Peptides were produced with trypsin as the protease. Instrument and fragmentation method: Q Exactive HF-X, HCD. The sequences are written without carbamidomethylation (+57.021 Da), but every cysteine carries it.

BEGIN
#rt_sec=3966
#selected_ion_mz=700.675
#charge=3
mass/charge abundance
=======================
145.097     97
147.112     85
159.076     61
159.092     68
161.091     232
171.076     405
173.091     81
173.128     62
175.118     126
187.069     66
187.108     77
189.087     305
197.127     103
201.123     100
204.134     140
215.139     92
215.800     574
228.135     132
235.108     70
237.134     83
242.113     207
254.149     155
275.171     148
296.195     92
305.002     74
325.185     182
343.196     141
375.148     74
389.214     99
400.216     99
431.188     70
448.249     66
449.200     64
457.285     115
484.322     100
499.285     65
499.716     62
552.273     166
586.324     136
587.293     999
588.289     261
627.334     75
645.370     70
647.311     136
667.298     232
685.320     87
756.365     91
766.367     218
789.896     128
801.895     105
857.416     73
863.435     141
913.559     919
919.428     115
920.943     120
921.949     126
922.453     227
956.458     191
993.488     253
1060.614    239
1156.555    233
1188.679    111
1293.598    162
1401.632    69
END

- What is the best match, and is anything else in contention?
  STADFSVVHYAGVVDYNAGK (0.99)

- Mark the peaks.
  b2-H2O 171.076, b2 189.087, y10 993.488, y11 1156.555, a2 161.091, y6 667.298, y9 922.453, y7 766.367, b3-H2O 242.113, y18++ 956.458, y5 552.273, y12 1293.598, y3 275.171, y16++ 863.435, y2 204.134, y12++ 647.311, internal-AGV 228.135, y15++ 789.896, y17++ 920.943, y4 389.214, y1 147.112, y2-NH3 187.108, b4 375.148, internal-DFSV 449.200

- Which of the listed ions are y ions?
  y1, y2, y3, y4, y5, y6, y7, y9, y10, y11, y12, y15, y16, y17 and y18.

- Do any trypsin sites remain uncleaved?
  No, none.